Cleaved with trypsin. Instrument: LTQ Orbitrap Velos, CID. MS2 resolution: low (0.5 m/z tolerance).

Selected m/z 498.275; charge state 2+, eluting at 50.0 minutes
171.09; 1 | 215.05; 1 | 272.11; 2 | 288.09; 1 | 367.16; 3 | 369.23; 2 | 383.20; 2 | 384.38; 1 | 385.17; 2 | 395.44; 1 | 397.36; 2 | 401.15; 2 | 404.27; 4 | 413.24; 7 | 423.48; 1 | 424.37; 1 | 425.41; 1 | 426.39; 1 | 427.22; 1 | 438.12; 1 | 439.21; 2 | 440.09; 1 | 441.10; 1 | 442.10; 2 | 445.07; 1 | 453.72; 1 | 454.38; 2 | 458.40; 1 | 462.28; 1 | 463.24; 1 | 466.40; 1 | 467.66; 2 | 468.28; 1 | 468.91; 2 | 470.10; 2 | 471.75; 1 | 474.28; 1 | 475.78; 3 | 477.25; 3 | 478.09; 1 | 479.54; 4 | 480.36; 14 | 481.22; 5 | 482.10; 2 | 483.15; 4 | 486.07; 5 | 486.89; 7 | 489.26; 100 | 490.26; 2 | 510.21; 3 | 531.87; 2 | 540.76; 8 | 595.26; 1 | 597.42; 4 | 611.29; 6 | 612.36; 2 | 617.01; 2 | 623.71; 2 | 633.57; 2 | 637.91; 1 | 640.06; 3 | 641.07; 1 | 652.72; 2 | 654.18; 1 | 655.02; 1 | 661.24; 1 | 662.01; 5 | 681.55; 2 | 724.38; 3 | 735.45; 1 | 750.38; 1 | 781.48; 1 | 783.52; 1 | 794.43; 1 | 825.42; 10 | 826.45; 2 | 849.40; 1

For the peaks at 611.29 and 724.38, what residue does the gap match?
The distance between the peaks is 113.09, which fits the residue mass of leucine or isoleucine (L/I), 113.08.

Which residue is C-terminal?
Lysine (K)

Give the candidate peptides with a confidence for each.
GLTLTFTDK
Estimated probability: 0.99

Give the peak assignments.
b3 at 272.11, b4-18 at 367.16, y7(2+) at 413.24, p-18(2+) at 489.26, y4 at 510.21, y5 at 611.29, y5 isotope at 612.36, y6 at 724.38, y7 at 825.42, y7 isotope at 826.45

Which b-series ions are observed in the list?
b3.